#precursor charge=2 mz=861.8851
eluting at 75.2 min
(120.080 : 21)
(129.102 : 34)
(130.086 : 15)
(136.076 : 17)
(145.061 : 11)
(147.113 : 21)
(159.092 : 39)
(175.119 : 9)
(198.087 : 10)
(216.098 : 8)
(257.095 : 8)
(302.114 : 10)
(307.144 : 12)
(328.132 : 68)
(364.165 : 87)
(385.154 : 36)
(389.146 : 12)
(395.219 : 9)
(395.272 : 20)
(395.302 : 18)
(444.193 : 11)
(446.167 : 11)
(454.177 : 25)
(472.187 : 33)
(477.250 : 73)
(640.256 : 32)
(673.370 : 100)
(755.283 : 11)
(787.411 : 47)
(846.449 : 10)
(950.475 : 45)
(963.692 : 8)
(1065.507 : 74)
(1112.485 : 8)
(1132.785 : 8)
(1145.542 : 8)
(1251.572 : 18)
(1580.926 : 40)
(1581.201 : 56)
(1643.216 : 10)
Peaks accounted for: 147.113 (y1), 307.144 (y2), 364.165 (y3), 477.250 (y4), 673.370 (y6), 787.411 (y7), 950.475 (y8), 1065.507 (y9), 1251.572 (y10), 257.095 (b2), 328.132 (b3), 385.154 (b4), 472.187 (b5), 129.102 (y1-H2O), 130.086 (y1-NH3), 454.177 (b5-H2O), 640.256 (b6-H2O), 755.283 (b7-H2O), 444.193 (a5), 145.061 (int GS), 198.087 (int AGS-H2O), 216.098 (int AGS), 302.114 (int WD), 389.146 (int SWD), 446.167 (int GSWD), 136.076 (Imm-Y), 159.092 (Imm-W)
Possible peptides:
1. C(+39.99)IAGSWDYNPVIGC(+57.02)K	medium, 75%
2. other	very low, 25%
Measured neutral mass: 1721.756 Da

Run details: Species sampled: Schistosoma mansoni. The sample: material: esophageal fragment; time: adult, 45 days after mouse infection. The sample was digested using trypsin.